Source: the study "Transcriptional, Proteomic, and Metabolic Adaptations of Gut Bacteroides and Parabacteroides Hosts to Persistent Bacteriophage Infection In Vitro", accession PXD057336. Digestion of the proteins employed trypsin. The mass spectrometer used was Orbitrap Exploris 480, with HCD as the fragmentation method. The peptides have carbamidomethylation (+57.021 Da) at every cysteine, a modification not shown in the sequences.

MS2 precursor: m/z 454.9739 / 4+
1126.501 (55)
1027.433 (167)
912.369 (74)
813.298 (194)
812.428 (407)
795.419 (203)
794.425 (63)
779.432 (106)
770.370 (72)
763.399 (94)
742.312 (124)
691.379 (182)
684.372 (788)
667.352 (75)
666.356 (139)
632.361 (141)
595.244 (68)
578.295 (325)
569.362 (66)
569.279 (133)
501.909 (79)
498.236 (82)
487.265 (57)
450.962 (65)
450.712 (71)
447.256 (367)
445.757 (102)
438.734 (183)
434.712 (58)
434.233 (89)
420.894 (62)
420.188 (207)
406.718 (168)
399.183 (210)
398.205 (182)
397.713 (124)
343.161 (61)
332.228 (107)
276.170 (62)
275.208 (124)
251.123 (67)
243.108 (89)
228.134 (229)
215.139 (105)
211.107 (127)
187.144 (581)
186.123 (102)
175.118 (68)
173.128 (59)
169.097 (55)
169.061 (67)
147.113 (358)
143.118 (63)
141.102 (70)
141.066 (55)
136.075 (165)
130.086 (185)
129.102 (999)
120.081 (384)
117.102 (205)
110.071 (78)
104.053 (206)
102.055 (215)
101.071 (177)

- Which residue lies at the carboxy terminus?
  Lysine (K)

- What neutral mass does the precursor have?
  Taking the proton mass 1.00728 off the m/z and then multiplying by 4 gives 1815.866 Da.

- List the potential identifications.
  TIDSHQDTEVLMDGKK
Chance of being right: 99%

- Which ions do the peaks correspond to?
  129.102: y1-H2O | 187.144: a2 | 447.256: y4 | 147.113: y1 | 578.295: y5 | 102.055: E immonium | 104.053: M immonium | 130.086: y1-NH3 | 691.379: y6 | 101.071: Q immonium | 1027.433: b9 | 275.208: y2 | 332.228: y3 | 215.139: b2 | 110.071: H immonium | 450.712: precursor-NH3^4 | 450.962: precursor-NH3^4+i | 1126.501: b10

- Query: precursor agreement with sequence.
  From the calculated m/z, 454.9741, an error of -0.4 ppm follows.

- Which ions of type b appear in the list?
  b2, b9 and b10.

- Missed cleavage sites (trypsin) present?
  1 missed, following K15.

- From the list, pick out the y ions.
  y1, y2, y3, y4, y5 and y6.